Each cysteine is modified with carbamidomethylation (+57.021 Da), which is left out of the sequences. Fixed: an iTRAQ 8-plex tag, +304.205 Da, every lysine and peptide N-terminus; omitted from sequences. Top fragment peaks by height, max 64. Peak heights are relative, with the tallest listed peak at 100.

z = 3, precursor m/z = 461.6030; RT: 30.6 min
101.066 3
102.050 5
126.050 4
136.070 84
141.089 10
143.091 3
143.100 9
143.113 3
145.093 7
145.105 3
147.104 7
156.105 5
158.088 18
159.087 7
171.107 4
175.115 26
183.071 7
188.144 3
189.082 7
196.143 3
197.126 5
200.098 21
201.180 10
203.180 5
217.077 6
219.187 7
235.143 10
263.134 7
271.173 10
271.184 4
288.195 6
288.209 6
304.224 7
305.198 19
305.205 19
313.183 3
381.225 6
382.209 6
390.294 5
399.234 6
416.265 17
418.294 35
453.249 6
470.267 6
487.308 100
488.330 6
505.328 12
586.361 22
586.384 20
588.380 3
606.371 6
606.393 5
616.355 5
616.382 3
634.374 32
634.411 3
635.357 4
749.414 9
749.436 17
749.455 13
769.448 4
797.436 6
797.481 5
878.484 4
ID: ISEYVAQLR
Est. probability: 0.99
Not ruled out: -
PTMs: only the fixed ones
Elemental formula: C55[13C]7H103N16[15N]O18
Calculated mass: 1381.7872 Da
Precursor mass error: -0.0 ppm
Bonds covered: 6 of 8
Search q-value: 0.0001
Peak assignments:
  271.173 y(2)-NH3+
  390.294 a(1)+
  399.234 y(3)-NH3+
  416.265 y(3)+
  418.294 b(1)+
  470.267 y(4)-NH3+
  487.308 y(4)+
  505.328 b(2)+
  586.361 y(5)+
  606.371 a(3)+
  616.355 b(3)-H2O+
  634.374 b(3)+
  749.436 y(6)+
  769.448 a(4)+
  797.436 b(4)+
  878.484 y(7)+

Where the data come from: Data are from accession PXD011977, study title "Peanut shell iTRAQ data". The sample derives from Arachis hypogaea. The sample: run type: fraction series; material: shell; extract: high-pH reversed-phase peptide fraction; itraq channels: mixed treatment conditions. The digest was prepared with trypsin. The measurements were made on TripleTOF 5600.